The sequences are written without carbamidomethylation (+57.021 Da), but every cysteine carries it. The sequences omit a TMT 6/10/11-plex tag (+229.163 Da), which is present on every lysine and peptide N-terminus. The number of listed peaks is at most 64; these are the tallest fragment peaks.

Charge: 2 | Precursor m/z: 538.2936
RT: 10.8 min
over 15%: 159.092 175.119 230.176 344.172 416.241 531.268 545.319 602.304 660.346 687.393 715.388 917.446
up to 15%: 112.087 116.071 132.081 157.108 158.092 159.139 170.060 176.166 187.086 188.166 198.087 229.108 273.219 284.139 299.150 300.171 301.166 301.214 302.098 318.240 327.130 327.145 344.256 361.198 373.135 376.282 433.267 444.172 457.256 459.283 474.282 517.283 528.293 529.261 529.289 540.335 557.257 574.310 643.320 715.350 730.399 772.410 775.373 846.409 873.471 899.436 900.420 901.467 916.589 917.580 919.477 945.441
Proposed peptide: ADDALWR - 99%
Mods: only the fixed ones
Molecular formula: C45[13C]4H75N12[15N]O14
Precursor error: +6.1 ppm
Matched intensity: 51%
Bonds covered: 6 of 6
From protein: Aerobic glycerol-3-phosphate dehydrogenase (glpD, P13035)
Organism: Escherichia coli
Peak assignments: {"y1+": 175.119, "y2+": 361.198, "y3+": 474.282, "y4+": 545.319, "y5+": 660.346, "y6+": 775.373, "b4+": 602.304, "b5+": 715.388, "b6+": 901.467, "y1-H2O+": 157.108, "y1-NH3+": 158.092, "y2-NH3+": 344.172, "y3-NH3+": 457.256, "y4-NH3+": 528.293, "y5-NH3+": 643.320, "a6+": 873.471, "parent-H2O++": 529.289, "internal LW": 300.171, "internal DDA": 302.098, "R-NH3 immonium": 112.087, "W immonium": 159.092}

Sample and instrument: Taxon: Escherichia coli. Conditions of this sample: strain: DH5-alpha; material: cell lysate digest; medium: LB broth. Digestion enzyme: trypsin. Fragment spectra were generated by HCD and measured on Orbitrap Fusion.